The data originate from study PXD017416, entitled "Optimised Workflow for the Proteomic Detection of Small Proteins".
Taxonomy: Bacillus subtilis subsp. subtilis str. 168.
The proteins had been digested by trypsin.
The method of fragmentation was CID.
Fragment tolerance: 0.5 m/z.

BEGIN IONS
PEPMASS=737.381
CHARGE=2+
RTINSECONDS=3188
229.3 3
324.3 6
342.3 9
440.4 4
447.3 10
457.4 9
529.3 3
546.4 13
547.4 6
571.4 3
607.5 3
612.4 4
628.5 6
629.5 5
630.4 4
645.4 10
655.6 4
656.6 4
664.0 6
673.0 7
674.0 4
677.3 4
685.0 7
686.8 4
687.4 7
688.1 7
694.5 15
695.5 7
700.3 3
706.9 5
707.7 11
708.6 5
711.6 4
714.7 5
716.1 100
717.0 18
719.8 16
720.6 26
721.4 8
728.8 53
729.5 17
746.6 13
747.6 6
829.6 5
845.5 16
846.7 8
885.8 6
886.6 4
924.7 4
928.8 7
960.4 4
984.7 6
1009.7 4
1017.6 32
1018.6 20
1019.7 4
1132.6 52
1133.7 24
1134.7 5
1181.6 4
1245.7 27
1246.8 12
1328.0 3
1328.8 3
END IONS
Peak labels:
447.3 → y4
546.4 → y5 +V
645.4 → y6 +V
746.6 → y7 +T
845.5 → y8 +V
1017.6 → y10 +GD
1132.6 → y11 +D
1245.7 → y12 +I
687.4 → y13 2+ +K
229.3 → b2 +[Carbamyl]-GK
342.3 → b3 +I
457.4 → b4 +D
529.3 → y5-NH3
324.3 → b3-H2O
440.4 → b4-NH3
612.4 → b6-NH3
1009.7 → b10-H2O
1181.6 → b12-NH3
728.8 → precursor-H2O 2+
547.4 → y5 M+1
747.6 → y7 M+1
846.7 → y8 M+1
1018.6 → y10 M+1
1133.7 → y11 M+1
1246.8 → y12 M+1
Peptide: [Carbamyl]-GKIDGDVTVVNGEK
Match confidence: 80%
Other possibilities: GK[Carbamyl]IDGDVTVVNGEK (prob. 5%)
The doubt is over which residue is modified.
Protein match: Anti-sigma-W factor RsiW (rsiW, Q45588)